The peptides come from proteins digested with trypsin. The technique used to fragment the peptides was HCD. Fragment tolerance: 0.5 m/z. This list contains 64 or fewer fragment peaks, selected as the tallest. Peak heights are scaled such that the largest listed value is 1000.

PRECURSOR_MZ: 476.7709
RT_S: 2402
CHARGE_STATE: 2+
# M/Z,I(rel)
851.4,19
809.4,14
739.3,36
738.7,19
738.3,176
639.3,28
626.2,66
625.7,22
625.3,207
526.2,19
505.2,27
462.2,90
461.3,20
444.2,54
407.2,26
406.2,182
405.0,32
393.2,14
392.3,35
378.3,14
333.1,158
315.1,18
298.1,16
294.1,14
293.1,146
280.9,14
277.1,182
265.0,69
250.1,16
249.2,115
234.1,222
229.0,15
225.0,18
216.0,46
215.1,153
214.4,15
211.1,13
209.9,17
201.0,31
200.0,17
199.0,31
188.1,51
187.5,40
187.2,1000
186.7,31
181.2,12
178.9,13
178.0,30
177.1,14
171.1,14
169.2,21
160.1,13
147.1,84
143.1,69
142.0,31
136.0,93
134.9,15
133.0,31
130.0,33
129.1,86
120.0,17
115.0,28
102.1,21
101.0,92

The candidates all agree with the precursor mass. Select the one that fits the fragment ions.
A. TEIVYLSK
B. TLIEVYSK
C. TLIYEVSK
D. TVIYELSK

TLIYEVSK (C).

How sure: 0.99
Peak annotations: 129.1 is y1-H2O; 136.0 is immonium Y; 147.1 is y1; 187.2 is a2; 215.1 is b2; 234.1 is y2; 333.1 is y3; 444.2 is y4-H2O; 462.2 is y4; 625.3 is y5; 738.3 is y6